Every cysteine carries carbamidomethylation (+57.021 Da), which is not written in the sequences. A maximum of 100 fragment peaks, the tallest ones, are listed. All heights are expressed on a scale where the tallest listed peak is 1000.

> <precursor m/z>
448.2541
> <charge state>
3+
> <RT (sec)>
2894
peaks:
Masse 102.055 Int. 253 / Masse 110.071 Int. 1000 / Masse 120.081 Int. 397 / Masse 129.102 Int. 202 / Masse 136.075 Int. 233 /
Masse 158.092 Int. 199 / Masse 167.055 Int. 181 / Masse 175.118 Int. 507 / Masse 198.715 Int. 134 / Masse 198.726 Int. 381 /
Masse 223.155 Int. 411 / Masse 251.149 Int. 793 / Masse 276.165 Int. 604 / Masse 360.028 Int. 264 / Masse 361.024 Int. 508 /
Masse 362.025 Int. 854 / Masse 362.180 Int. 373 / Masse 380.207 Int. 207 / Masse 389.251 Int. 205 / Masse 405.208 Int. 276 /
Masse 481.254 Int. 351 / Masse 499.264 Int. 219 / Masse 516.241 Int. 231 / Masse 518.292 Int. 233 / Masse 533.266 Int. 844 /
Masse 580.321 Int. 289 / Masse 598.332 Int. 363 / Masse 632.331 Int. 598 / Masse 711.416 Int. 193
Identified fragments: Imm-E at 102.055; Imm-H at 110.071; Imm-F at 120.081; y1-NH3 at 158.092; y1 at 175.118; a2 at 223.155; b2 at 251.149; y2 at 276.165; b3-H2O at 380.207; y3 at 405.208; b4-H2O at 481.254; b4 at 499.264; y4-NH3 at 516.241; y4 at 533.266; b5-H2O at 580.321; b5 at 598.332; y5 at 632.331; b6 at 711.416
Sequence: HLFTVLVQETR
Confidence: secure
Runners-up: n/a
Mods: none; Theoretical neutral mass: 1341.7405 Da; Cleavages seen: 8 of 10; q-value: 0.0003; Protein: Acidic mammalian chitinase (CHIA, Q95M17); Position in protein: 153-163; Precursor neutral mass: 1341.740 Da; Residues the ladder does not order: H1-L2, F3-T4

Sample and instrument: The sample under study is from Bos taurus. The study asks how infection with the parasite Theileria annulata changes the protein cargo of extracellular vesicles released by host cells. EV were isolated from a bovine lymphosarcoma cell line (BL20) and the same line infected in vitro with T. annulata (TBL20), with six biological replicates each, and compared by label-free proteomics. Digestion: trypsin. Run on Q Exactive.